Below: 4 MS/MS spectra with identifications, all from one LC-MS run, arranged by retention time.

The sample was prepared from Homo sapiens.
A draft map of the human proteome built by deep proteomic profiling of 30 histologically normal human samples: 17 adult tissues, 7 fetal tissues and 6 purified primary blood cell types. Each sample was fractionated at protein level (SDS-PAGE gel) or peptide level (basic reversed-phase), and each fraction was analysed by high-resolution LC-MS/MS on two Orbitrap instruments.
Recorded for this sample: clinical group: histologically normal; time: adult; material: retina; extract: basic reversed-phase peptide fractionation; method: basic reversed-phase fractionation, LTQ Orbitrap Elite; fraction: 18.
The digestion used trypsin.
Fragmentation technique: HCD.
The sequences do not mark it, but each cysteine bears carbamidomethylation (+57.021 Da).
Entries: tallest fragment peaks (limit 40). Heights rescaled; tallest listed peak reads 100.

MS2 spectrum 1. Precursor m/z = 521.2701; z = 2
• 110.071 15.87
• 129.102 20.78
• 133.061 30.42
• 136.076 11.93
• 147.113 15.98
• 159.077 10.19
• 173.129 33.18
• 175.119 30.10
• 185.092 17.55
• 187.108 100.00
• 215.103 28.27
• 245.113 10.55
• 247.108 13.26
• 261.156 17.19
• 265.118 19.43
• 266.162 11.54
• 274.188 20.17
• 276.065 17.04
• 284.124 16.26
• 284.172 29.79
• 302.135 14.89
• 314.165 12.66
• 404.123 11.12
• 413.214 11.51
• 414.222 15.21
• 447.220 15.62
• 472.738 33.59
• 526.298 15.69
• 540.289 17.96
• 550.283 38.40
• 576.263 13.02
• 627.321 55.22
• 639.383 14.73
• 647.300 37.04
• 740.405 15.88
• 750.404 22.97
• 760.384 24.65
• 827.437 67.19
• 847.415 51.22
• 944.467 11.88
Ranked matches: {"DVSLSHEVR": 0.99}
Modifications: none
Calculated monoisotopic mass: 1040.5251 Da
Precursor error: +0.6 ppm
Organism: Homo sapiens
Explained peaks: 175.119 [y1]; 274.188 [y2]; 540.289 [y4]; 627.321 [y5]; 314.165 [y5++]; 740.405 [y6]; 827.437 [y7]; 414.222 [y7++]; 215.103 [b2]; 302.135 [b3]; 284.124 [b3-H2O]; 187.108 [a2]; 110.071 [Imm-H]

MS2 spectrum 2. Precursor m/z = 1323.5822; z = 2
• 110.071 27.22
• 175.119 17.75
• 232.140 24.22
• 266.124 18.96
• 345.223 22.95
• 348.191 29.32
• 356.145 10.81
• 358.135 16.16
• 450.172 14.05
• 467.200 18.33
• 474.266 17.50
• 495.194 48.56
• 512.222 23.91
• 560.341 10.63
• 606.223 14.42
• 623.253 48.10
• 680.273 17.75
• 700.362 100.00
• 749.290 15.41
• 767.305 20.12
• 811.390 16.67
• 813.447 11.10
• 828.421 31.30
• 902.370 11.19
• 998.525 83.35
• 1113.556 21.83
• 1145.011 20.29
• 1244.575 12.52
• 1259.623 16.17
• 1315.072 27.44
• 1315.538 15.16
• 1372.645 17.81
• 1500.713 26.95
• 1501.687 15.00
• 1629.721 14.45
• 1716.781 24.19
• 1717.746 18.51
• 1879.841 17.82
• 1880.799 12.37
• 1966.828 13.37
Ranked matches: {"DNQHQGSYSEGAQMN(deam)GIQPEEIGR": 0.99}
Modifications: deamidation on N15
Calculated monoisotopic mass: 2645.1412 Da
Precursor error: +3.3 ppm
Organism: Homo sapiens
Explained peaks: 175.119 [y1]; 232.140 [y2]; 345.223 [y3]; 474.266 [y4]; 700.362 [y6]; 828.421 [y7]; 998.525 [y9]; 1113.556 [y10]; 1372.645 [y12]; 1500.713 [y14]; 1716.781 [y16]; 1879.841 [y17]; 1145.011 [y21++]; 358.135 [b3]; 495.194 [b4]; 623.253 [b5]; 680.273 [b6]; 767.305 [b7]; 811.390 [y7-NH3]; 606.223 [b5-NH3]; 749.290 [b7-H2O]; 467.200 [a4]; 1315.072 [p-NH3++]; 266.124 [internal QH]; 356.145 [internal PEE]; 110.071 [Imm-H]

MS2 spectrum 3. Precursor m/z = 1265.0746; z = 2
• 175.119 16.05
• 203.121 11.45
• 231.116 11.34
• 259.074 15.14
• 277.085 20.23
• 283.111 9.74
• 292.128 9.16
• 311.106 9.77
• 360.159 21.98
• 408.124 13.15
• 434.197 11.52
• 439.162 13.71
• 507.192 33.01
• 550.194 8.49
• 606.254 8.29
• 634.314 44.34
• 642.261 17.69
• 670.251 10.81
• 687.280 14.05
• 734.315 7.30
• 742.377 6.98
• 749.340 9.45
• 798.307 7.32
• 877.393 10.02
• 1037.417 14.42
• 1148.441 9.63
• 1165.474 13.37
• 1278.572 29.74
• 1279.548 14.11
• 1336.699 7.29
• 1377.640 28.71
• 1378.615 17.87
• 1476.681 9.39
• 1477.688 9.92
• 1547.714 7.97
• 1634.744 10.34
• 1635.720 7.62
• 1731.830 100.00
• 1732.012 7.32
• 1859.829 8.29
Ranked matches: {"VMEM(ox)YQPSAVVLQCGADSLSGDR": 0.99}
Modifications: oxidation on M4
Calculated monoisotopic mass: 2528.1345 Da
Precursor error: +0.0 ppm
Organism: Homo sapiens
Explained peaks: 175.119 [y1]; 434.197 [y4]; 634.314 [y6]; 749.340 [y7]; 877.393 [y9]; 1278.572 [y12]; 1377.640 [y13]; 1731.830 [y17]; 231.116 [b2]; 360.159 [b3]; 507.192 [b4]; 670.251 [b5]; 798.307 [b6]; 606.254 [b5-CH4SO]; 734.315 [b6-CH4SO]; 1634.744 [b14-H2O]; 1635.720 [b14-NH3]; 203.121 [a2]; 642.261 [a5]; 259.074 [internal EM(ox)-H2O]; 277.085 [internal EM(ox)]; 283.111 [internal M(ox)Y-CO]; 292.128 [internal YQ]; 311.106 [internal M(ox)Y]; 408.124 [internal MEM(ox)]; 439.162 [internal M(ox)YQ]

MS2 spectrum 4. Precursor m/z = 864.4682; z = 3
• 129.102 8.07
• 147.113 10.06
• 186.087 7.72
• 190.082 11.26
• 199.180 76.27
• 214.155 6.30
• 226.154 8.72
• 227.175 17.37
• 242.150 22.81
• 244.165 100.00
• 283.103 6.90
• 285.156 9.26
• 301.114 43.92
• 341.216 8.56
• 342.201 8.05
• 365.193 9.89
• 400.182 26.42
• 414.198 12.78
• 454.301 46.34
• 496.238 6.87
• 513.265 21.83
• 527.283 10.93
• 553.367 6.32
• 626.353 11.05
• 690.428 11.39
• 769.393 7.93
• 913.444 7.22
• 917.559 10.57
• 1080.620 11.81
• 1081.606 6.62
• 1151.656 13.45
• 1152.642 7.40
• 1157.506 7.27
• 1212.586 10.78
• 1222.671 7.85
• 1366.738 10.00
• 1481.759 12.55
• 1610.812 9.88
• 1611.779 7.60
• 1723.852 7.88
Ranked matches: {"LIDGQVIQLEDGSAAYVQHVPIPK picked at isotope +1": 0.90}
Modifications: none
Calculated monoisotopic mass: 2589.3803 Da
Organism: Homo sapiens
Explained peaks: 147.113 [y1]; 244.165 [y2]; 454.301 [y4]; 553.367 [y5]; 690.428 [y6]; 917.559 [y8]; 1080.620 [y9]; 1151.656 [y10]; 1366.738 [y13]; 1481.759 [y14]; 1610.812 [y15]; 227.175 [b2]; 342.201 [b3]; 527.283 [b5]; 626.353 [b6]; 129.102 [y1-H2O]; 226.154 [y2-H2O]; 199.180 [a2]; 186.087 [internal GQ]; 214.155 [internal IQ-CO]; 242.150 [internal IQ]; 285.156 [internal GQV]; 301.114 [internal DGQ]; 341.216 [internal QVI]; 365.193 [internal VQH]; 400.182 [internal DGQV]; 414.198 [internal IDGQ]